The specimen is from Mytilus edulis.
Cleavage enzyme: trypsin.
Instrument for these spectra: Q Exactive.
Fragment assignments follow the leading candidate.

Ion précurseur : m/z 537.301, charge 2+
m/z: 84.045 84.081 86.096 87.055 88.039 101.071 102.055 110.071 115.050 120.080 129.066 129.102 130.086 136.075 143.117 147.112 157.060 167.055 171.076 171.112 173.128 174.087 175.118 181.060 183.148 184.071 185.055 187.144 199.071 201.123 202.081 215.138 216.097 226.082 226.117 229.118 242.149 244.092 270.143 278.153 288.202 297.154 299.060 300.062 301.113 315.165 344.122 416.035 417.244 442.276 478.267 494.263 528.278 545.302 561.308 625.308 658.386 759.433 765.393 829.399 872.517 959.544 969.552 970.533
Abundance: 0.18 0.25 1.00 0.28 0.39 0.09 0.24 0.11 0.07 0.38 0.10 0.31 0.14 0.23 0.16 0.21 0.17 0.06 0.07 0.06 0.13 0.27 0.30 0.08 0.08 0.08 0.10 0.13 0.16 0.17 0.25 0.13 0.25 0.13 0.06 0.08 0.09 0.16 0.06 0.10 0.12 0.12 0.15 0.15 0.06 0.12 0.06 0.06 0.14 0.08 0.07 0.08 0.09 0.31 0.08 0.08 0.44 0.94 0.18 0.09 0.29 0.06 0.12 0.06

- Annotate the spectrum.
  175.118 [y1 +R], 417.244 [y3 +LE], 545.302 [y4 +Q], 658.386 [y5 +L], 759.433 [y6 +T], 872.517 [y7 +L], 959.544 [y8 +S], 202.081 [b2 +NS], 315.165 [b3 +L], 528.278 [y4-NH3], 184.071 [b2-H2O], 185.055 [b2-NH3], 297.154 [b3-H2O], 87.055 [a1], 174.087 [a2], 173.128 [internal-SL-CO], 187.144 [internal-LT-CO], 201.123 [internal-SL], 215.138 [internal-LT], 242.149 [internal-LQ], 84.045 [imm. E-H2O], 86.096 [imm. L/I], 101.071 [imm. Q], 102.055 [imm. E]

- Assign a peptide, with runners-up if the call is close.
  {"NSLTLQLER": "99%"}